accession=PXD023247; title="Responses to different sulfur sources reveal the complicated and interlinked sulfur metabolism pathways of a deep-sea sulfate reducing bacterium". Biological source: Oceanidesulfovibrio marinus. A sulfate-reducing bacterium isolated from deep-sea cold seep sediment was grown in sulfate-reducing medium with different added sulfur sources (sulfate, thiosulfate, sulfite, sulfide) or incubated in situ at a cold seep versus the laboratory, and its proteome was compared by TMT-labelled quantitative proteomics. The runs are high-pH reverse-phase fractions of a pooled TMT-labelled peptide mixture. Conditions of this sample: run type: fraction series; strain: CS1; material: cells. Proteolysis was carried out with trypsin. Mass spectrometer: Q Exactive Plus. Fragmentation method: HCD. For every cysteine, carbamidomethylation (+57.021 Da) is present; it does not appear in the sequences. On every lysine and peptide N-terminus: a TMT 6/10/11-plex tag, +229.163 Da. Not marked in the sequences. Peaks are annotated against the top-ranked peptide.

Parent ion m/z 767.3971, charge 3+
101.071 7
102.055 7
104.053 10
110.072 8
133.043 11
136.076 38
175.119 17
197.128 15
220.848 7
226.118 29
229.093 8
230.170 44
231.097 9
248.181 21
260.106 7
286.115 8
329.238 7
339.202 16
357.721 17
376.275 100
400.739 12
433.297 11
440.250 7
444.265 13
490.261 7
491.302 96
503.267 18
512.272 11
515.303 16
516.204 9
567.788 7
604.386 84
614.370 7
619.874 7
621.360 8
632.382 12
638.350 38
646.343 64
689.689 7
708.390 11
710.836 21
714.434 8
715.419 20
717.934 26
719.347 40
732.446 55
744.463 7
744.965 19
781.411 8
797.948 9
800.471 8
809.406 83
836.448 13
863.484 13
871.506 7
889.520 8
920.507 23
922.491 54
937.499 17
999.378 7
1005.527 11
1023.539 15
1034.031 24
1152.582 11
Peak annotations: y1 (376.275) | y2 (491.302) | y3 (604.386) | b5 (809.406) | b4 (646.343) | y4 (732.446) | b6 (922.491) | whole tag (230.170) | immonium Y (136.076) | y6 (920.507) | y4-NH3 (715.419) | y4-H2O++ (357.721) | b3 (515.303) | b7 (1023.539) | b2 (444.265) | y5 (863.484) | b7-H2O (1005.527) | b8 (1152.582) | immonium M (104.053) | internal TE (231.097) | internal NNG (286.115) | y4-H2O (714.434) | internal NN (229.093) | a5 (781.411) | immonium E (102.055) | b1 (329.238) | internal MQ (260.106) | immonium Q (101.071)
Proposed sequence: VDAMYLTENNGMQLDK
Certainty: 0.99
Mods: only the fixed ones | Formula: C93[13C]8H164N22[15N]2O32S2 | Precursor mass error: +4.4 ppm | Explained intensity: 62% | Bond coverage: 14 of 15 | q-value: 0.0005 | Protein match: ABC transporter substrate-binding protein (DQK91_00805, A0A6P1ZPN6) | Measured neutral mass: 2299.169 Da